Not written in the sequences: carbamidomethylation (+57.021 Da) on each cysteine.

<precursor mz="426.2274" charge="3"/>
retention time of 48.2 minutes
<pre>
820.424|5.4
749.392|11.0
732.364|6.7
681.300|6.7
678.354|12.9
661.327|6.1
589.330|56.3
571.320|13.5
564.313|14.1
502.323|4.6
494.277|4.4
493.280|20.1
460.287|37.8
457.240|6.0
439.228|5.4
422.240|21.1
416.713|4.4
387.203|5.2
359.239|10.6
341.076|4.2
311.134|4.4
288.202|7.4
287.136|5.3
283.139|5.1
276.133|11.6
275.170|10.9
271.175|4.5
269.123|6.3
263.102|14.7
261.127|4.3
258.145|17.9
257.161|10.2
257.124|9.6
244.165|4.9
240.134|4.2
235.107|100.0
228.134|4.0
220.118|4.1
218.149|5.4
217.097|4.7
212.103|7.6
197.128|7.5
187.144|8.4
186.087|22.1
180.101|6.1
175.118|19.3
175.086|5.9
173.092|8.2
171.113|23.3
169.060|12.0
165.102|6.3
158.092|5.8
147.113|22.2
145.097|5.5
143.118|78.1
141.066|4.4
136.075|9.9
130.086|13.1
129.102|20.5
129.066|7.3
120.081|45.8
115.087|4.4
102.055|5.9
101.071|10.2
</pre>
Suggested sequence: GLGQTAANAAFQK (prob. 99%)
Modifications: none; Molecular formula: C55H89N17O18; Calculated mass: 1275.6571 Da; Precursor error: +2.5 ppm; Share of listed intensity explained: 45%; Cleavages seen: 10 of 12; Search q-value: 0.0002; From protein: glucan 1,3-beta-glucosidase (MARPO_0075s0023, A0A2R6WM16); Taxon: Marchantia polymorpha
Annotated peaks: 101.071 = imm Q; 120.081 = imm F; 129.102 = y1-H2O; 130.086 = y1-NH3; 143.118 = a2; 147.113 = y1; 171.113 = b2; 228.134 = b3; 257.124 = internal AAN; 257.161 = y2-H2O; 258.145 = y2-NH3; 269.123 = internal GQT-H2O; 275.170 = y2; 287.136 = internal GQT; 422.240 = y3; 439.228 = b5-H2O; 457.240 = b5; 493.280 = y4; 564.313 = y5; 661.327 = y6-NH3; 678.354 = y6; 732.364 = y7-NH3; 749.392 = y7; 820.424 = y8

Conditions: The sample derives from Marchantia polymorpha. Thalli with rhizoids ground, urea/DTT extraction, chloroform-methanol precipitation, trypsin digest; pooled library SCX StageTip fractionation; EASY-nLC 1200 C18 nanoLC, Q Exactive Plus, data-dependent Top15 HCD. Conditions of this sample: run type: fraction series; material: thallus with rhizoids; pooled conditions: Tak-1, Tak-2, Mpfer-1, Mpmri-1; extract: strong cation exchange fractionation; fraction: SCX fraction 5. The enzyme used for digestion was trypsin. Acquisition details: instrument Q Exactive Plus, fragmentation HCD.